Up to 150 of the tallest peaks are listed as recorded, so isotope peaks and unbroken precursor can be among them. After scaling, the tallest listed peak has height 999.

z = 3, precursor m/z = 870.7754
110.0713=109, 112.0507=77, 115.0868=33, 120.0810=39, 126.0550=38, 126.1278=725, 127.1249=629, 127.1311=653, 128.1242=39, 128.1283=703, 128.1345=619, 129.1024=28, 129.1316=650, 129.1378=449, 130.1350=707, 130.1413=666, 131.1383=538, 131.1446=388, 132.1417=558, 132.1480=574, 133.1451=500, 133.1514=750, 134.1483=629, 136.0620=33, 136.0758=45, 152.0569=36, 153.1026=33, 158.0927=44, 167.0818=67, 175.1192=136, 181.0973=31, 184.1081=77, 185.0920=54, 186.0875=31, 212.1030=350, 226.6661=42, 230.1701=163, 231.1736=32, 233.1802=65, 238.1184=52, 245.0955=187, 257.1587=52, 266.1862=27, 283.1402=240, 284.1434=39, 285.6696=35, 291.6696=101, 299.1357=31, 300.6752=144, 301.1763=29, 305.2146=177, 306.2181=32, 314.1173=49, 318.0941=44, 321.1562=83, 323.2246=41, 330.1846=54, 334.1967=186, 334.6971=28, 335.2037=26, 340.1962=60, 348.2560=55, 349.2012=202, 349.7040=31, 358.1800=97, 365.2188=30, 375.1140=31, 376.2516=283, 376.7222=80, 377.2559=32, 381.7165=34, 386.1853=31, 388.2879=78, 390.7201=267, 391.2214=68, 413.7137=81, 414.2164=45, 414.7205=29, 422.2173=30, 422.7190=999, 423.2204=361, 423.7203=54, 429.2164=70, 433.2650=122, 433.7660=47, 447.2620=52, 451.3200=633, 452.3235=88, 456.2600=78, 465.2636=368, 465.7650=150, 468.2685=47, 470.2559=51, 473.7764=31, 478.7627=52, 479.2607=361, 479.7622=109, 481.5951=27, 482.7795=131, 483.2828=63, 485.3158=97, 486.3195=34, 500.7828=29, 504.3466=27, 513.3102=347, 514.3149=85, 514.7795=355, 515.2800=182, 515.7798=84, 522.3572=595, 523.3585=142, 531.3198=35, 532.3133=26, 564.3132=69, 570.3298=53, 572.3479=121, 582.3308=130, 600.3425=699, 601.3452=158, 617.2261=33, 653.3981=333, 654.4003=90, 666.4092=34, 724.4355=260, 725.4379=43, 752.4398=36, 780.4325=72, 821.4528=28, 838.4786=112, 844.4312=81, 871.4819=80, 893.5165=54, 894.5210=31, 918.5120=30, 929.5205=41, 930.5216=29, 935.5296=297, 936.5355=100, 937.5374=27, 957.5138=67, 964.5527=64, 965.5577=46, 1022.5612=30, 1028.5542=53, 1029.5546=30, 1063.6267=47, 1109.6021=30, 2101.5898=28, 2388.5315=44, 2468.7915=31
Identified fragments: 110.0713 imm(H) | 126.1278 reporter ion | 127.1249 reporter ion | 127.1311 reporter ion | 128.1242 reporter ion | 128.1283 reporter ion | 128.1345 reporter ion | 129.1316 reporter ion | 129.1378 reporter ion | 130.1350 reporter ion | 130.1413 reporter ion | 131.1383 reporter ion | 131.1446 reporter ion | 132.1417 reporter ion | 132.1480 reporter ion | 133.1451 reporter ion | 133.1514 reporter ion | 134.1483 reporter ion | 158.0927 int. NA-CO | 167.0818 int. SP-H2O | 184.1081 int. PN-CO | 185.0920 int. SP | 186.0875 int. NA | 212.1030 int. PN | 245.0955 int. PM[Oxidation] | 257.1587 b2++ | 283.1402 int. PNA | 284.1434 int. PNA isotope | 291.6696 b3-H2O++ | 299.1357 int. SPN | 300.6752 b3++ | 301.1763 b3++ isotope | 305.2146 intact tag | 306.2181 intact tag isotope | 318.0941 int. SDD | 340.1962 b4-H2O++ | 348.2560 a1 | 349.2012 b4++ | 349.7040 b4++ isotope | 358.1800 int. PM[Oxidation]I | 375.1140 int. GSDD | 376.2516 b1 | 377.2559 b1 isotope | 413.7137 b5-H2O++ | 414.2164 b5-H2O++ isotope | 414.7205 b5-H2O++ 2nd isotope | 422.7190 b5++ | 423.2204 b5++ isotope | 423.7203 b5++ 2nd isotope | 429.2164 int. PM[Oxidation]IA | 451.3200 y1 | 452.3235 y1 isotope | 468.2685 y6++ | 470.2559 b6-H2O++ | 479.2607 b6++ | 479.7622 b6++ isotope | 485.3158 a2 | 486.3195 a2 isotope | 504.3466 y2-H2O | 513.3102 b2 | 514.3149 b2 isotope | 514.7795 b7++ | 515.2800 b7++ isotope | 515.7798 b7++ 2nd isotope | 522.3572 y2 | 523.3585 y2 isotope | 564.3132 b8++ | 572.3479 a3 | 582.3308 b3-H2O | 600.3425 b3 | 601.3452 b3 isotope | 653.3981 y3 | 654.4003 y3 isotope | 724.4355 y4 | 725.4379 y4 isotope | 780.4325 b5-CH4SO | 821.4528 y5-NH3 | 838.4786 y5 | 844.4312 b5 | 893.5165 b6-CH4SO | 894.5210 b6-CH4SO isotope | 918.5120 y6-NH3 | 929.5205 a6 | 930.5216 a6 isotope | 935.5296 y6 | 936.5355 y6 isotope | 937.5374 y6 2nd isotope | 957.5138 b6 | 964.5527 b7-CH4SO | 965.5577 b7-CH4SO isotope | 1022.5612 y7 | 1028.5542 b7 | 1029.5546 b7 isotope | 1063.6267 b8-CH4SO | 1109.6021 y8
Proposed peptide: [TMTpro]-AHSPM[Oxidation]IAVGSDDSSPNAMAK[TMTpro]
P(correct): 99%
Chemical formula: C97[13C]14H182N26[15N]4O37S2; Calculated monoisotopic mass: 2609.3075 Da; Share of listed intensity explained: 85%; Source protein: Nucleoporin SEH1 (SEH1L, Q96EE3); Position in protein: 177-196; Protein's organism: Homo sapiens; Observed mass: 2609.304 Da

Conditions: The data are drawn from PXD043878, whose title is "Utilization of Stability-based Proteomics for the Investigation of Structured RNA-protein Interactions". The sample is from Homo sapiens. The sample: strain: LNCaP; material: nuclear lysate. Proteins were digested with trypsin. Peptides were fragmented with HCD and the spectra were recorded on Orbitrap Exploris 480.